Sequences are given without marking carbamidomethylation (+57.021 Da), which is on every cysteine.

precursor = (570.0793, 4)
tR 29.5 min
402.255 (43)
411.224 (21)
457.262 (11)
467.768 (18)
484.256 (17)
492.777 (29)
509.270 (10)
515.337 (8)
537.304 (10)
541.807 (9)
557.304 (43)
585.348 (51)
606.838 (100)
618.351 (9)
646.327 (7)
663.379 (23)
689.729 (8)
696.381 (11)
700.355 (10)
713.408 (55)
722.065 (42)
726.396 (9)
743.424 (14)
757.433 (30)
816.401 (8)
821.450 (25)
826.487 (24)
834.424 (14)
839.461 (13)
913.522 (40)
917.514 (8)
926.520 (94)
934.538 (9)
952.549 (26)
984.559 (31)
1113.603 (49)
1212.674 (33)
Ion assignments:
| m/z | ion |
|---|---|
| 585.348 | y5 |
| 713.408 | y6 +Q |
| 826.487 | y7 +L |
| 913.522 | y8 +S |
| 457.262 | y8^2+ |
| 984.559 | y9 +A |
| 492.777 | y9^2+ |
| 1113.603 | y10 +E |
| 557.304 | y10^2+ |
| 1212.674 | y11 +V |
| 606.838 | y11^2+ |
| 663.379 | y12^2+ +I |
| 821.450 | y15^2+ +SQT |
| 926.520 | y17^2+ +PI |
| 689.729 | y19^3+ +SK |
| 722.065 | y20^3+ +P |
| 541.807 | y20^4+ |
| 952.549 | b9 |
| 696.381 | y6-NH3 |
| 917.514 | y17-H2O^2+ |
| 934.538 | b9-H2O |
| 467.768 | b9-H2O^2+ |
Assignment: IPSKPISQTIVEASLQGKPQR
Confidence: 0.99
PTMs: none | Chemical formula: C100H173N29O31 | Calculated mass: 2276.2852 Da | Cleavages seen: 12 of 20 | Measured neutral mass: 2276.288 Da | Order taken from the database: S3-K4, P5-I6, S7-T9, G17-R21

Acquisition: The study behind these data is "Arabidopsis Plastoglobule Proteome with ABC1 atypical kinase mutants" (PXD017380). Sample species: Arabidopsis thaliana. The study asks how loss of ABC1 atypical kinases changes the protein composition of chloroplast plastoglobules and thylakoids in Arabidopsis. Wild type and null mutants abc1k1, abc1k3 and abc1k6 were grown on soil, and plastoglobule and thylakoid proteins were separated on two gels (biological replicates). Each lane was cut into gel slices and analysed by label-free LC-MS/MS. The sample: strain: Col-0; time: 2.5 weeks growth; medium: soil, 16 hour photoperiod. Digested with trypsin. Instrument used: Q Exactive.